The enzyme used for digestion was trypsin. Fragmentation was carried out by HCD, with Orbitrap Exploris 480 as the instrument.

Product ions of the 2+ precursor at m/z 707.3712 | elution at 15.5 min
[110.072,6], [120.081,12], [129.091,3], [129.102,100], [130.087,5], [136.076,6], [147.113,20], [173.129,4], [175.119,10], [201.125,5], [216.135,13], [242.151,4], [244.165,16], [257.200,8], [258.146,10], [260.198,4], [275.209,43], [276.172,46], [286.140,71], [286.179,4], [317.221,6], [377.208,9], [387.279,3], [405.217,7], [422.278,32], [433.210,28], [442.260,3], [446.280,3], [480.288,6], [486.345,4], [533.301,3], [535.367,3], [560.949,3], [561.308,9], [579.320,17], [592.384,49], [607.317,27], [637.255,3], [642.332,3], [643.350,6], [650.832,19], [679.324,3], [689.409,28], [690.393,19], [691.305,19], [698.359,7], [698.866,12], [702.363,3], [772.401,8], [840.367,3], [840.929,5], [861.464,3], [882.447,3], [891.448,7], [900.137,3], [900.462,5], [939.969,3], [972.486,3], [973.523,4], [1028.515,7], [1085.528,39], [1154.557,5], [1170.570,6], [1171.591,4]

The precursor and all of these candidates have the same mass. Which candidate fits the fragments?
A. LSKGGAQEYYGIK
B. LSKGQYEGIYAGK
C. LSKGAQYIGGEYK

A

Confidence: almost certain, 99%
Assigned peaks:
| m/z | ion |
|---|---|
| 129.102 | y1-H2O+ |
| 130.087 | y1-NH3+ |
| 136.076 | Y immonium |
| 147.113 | y1+ |
| 173.129 | a2+ |
| 201.125 | b2+ |
| 260.198 | y2+ |
| 317.221 | y3+ |
| 377.208 | b8-H2O++ |
| 480.288 | y4+ |
| 607.317 | y11++ |
| 642.332 | y12-NH3++ |
| 643.350 | y5+ |
| 650.832 | y12++ |
| 698.359 | parent-H2O++ |
| 698.866 | parent-NH3++ |
| 772.401 | y6+ |
| 882.447 | y7-H2O+ |
| 900.462 | y7+ |
| 1028.515 | y9+ |
| 1085.528 | y10+ |
| 1154.557 | b11+ |